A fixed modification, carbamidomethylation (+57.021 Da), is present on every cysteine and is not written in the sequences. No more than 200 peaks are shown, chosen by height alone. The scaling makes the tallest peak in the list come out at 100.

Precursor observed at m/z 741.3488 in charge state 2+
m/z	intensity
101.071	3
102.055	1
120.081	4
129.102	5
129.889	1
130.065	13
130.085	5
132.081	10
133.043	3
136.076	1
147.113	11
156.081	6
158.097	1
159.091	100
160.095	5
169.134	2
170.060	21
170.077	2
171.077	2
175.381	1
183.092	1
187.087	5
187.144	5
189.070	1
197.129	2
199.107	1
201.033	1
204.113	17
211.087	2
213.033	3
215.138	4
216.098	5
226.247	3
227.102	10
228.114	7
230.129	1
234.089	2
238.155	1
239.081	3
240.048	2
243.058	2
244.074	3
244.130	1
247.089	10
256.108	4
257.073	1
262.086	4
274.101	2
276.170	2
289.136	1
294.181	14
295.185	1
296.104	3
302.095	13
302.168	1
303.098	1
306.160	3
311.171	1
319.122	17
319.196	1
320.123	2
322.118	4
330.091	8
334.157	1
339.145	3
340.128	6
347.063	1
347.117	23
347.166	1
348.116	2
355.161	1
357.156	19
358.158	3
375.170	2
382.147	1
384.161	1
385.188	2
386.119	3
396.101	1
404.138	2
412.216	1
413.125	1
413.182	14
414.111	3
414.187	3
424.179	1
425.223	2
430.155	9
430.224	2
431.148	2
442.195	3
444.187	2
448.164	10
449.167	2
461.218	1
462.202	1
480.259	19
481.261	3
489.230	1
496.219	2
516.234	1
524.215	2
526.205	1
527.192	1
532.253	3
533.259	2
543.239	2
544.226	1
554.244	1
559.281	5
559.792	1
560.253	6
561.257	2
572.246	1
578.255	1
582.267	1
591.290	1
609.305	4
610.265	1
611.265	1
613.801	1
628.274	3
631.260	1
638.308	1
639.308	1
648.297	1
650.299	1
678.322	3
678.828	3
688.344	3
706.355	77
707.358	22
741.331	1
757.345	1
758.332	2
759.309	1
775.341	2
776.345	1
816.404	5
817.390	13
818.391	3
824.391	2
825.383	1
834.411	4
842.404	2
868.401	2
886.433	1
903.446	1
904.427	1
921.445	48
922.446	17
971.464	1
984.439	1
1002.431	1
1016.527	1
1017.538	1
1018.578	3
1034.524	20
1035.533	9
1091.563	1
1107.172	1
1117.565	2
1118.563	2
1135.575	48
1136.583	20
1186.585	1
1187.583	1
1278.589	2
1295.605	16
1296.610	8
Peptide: WCTISQPEWFK
Est. probability: 99%
Modifications: only the fixed ones; Calculated monoisotopic mass: 1480.6809 Da; Intensity explained: 72%; Bonds covered: 10 of 10; Neutral mass: 1480.683 Da; Order not shown by the fragments: none
What each peak is: imm(Q) at 101.071, imm(E) at 102.055, imm(F) at 120.081, y1-H2O at 129.102, y1-NH3 at 130.085, imm(C(cam)) at 133.043, y1 at 147.113, imm(W) at 159.091, imm(W) 13C at 160.095, int. TI-CO at 187.144, int. TI-H2O at 197.129, int. PE-CO at 199.107, int. TI at 215.138, int. SQ at 216.098, int. PE at 227.102, int. CT-CO at 234.089, int. CT-H2O at 244.074, int. CT at 262.086, y2-H2O at 276.170, y2 at 294.181, y2 13C at 295.185, int. TIS at 302.168, int. WF-CO at 306.160, a2 at 319.122, a2 13C at 320.123, int. WF at 334.157, b2 at 347.117, int. QPE at 355.161, int. CTI-H2O at 357.156, int. CTI-H2O 13C at 358.158, int. CTI at 375.170, int. PEW at 413.182, int. PEW 13C at 414.187, b3-H2O at 430.155, int. SQPE at 442.195, b3 at 448.164, b3 13C at 449.167, int. CTIS at 462.202, y3 at 480.259, y3 13C at 481.261, b4-H2O at 543.239, y9-H2O²⁺ at 559.281, int. PEWF at 560.253, int. PEWF 13C at 561.257, y4-H2O at 591.290, y4 at 609.305, y5-H2O at 688.344, y5 at 706.355, y5 13C at 707.358, b6-H2O at 758.332, b6-NH3 at 759.309, y6-H2O at 816.404, y6-NH3 at 817.390, y6-NH3 13C at 818.391, y6 at 834.411, y7 at 921.445, y7 13C at 922.446, b8 at 1002.431, y8 at 1034.524, y8 13C at 1035.533, y9-H2O at 1117.565, y9-H2O 13C at 1118.563, y9 at 1135.575, y9 13C at 1136.583, y10-NH3 at 1278.589, y10 at 1295.605, y10 13C at 1296.610

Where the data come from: The peptides come from proteins digested with trypsin. MS/MS acquired on Orbitrap Exploris 480.